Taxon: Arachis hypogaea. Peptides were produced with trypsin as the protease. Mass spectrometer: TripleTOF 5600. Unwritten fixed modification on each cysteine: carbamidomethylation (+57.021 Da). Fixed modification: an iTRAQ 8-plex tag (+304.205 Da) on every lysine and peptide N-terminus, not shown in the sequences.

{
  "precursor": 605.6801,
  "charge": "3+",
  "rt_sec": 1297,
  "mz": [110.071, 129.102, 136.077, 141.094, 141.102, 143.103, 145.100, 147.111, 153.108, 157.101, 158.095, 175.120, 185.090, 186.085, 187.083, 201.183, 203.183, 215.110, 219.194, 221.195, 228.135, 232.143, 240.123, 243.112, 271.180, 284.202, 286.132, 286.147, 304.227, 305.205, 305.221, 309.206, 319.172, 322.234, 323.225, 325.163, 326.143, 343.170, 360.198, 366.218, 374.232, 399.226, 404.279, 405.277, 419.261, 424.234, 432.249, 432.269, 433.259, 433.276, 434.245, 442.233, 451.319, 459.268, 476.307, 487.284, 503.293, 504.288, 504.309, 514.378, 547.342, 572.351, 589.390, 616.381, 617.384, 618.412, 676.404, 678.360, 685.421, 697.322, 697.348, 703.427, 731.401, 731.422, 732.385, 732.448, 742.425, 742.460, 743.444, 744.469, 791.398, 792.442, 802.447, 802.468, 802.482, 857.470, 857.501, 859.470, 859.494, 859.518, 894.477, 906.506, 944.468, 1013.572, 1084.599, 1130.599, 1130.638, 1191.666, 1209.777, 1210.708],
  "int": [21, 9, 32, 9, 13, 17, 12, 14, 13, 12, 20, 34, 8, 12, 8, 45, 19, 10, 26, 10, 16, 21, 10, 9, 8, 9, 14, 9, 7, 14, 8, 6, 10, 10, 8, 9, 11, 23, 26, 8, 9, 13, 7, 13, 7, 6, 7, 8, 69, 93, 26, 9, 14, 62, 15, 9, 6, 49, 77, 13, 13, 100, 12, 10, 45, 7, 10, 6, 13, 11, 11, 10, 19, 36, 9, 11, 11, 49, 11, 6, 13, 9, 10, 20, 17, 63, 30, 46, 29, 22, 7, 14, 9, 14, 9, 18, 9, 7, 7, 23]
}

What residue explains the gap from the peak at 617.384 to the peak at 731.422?
A difference of 114.038 is observed; it matches asparagine (N), residue mass 114.043.

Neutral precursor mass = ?
The value is 1814.018 Da, the product of (m/z − 1.00728) and 3.

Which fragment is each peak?
175.120 → y1
232.143 → y2
360.198 → y3
459.268 → y4
572.351 → y5
742.460 → y7
857.470 → y8
1013.572 → y10
1084.599 → y11
433.276 → b1
504.309 → b2
617.384 → b3
731.422 → b4
802.468 → b5
859.494 → b6
1130.599 → b9
158.095 → y1-NH3
215.110 → y2-NH3
343.170 → y3-NH3
442.233 → y4-NH3
487.284 → b2-NH3
405.277 → a1
476.307 → a2
589.390 → a3
186.085 → internal NA
228.135 → internal IN
399.226 → internal DGII

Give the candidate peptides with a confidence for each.
QAINAGVDGIIVQGR
Estimated confidence: 99%

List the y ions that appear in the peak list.
y1, y2, y3, y4, y5, y7, y8, y10 and y11.

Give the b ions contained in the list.
b1, b2, b3, b4, b5, b6 and b9.